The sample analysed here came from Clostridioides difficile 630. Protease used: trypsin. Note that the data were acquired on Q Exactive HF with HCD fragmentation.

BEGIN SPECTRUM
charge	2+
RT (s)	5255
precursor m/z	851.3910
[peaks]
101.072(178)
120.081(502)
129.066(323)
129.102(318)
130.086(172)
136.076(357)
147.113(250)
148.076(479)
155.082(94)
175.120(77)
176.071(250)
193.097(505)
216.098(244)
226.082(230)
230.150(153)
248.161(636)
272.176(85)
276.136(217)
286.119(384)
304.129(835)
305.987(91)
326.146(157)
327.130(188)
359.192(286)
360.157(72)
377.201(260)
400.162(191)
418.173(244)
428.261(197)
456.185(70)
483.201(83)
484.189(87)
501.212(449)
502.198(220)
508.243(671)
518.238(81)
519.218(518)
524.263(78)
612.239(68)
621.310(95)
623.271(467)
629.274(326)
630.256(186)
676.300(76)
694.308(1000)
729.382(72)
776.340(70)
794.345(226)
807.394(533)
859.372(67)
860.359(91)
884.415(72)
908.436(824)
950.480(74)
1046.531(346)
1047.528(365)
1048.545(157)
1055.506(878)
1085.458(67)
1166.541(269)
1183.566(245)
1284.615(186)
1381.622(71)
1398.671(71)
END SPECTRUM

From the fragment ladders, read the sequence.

Since the precursor at m/z 851.3910 has charge 2+, its neutral mass is 1700.767 Da.

y series read C-terminus first; origin at water plus a proton (19.018):
y1 147.113: +128.095 = K
y2 248.161: +101.048 = T
y3 377.201: +129.040 = E
y4 508.243: +131.042 = M
y5 623.271: +115.028 = D
y6 694.308: +71.037 = A
y7 807.394: +113.086 = L/I
y8 908.436: +101.042 = T
y9 1055.506: +147.070 = F
y10 1183.566: +128.060 = Q
y11 1284.615: +101.049 = T
y12 1398.671: +114.056 = N
Last y ion to MH+: 303.10 = a stretch that the mass alone does not identify

b ions, from the N-terminus, starting at a proton (1.007):
b1 176.071: +175.064 = F with the terminal +27.99
b2 304.129: +128.058 = Q
b3 418.173: +114.044 = N
b4 519.218: +101.045 = T
b6 794.345: +275.127 = a gap consistent with F + Q, or K + M(+15.99)

Result: (fo)-FQNTQFTIADMETK, 1700.772 Da (calculated). The masses do not tell L from I, so that choice is not read from the ladders.

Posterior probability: 0.85
Fragment matches: y6 at 694.308, y9 at 1055.506, b2 at 304.129, y8 at 908.436, y4 at 508.243, y2 at 248.161, y7 at 807.394, b4 at 519.218, imm(F) at 120.081, a1 at 148.076, y5 at 623.271, b4-H2O at 501.212, b2-H2O at 286.119, b5-H2O at 629.274, y1-H2O at 129.102, y3-H2O at 359.192, y10-NH3 at 1166.541, y3 at 377.201, y1 at 147.113, b1 at 176.071, y10 at 1183.566, b3 at 418.173, internal-NT at 216.098, b6 at 794.345, b4-NH3 at 502.198, a2 at 276.136, b3-H2O at 400.162, b5-NH3 at 630.256, y11 at 1284.615, imm(Q) at 101.072, y1-NH3 at 130.086, y2-H2O at 230.150, y6-H2O at 676.300, y12-NH3 at 1381.622, y12 at 1398.671, b6-H2O at 776.340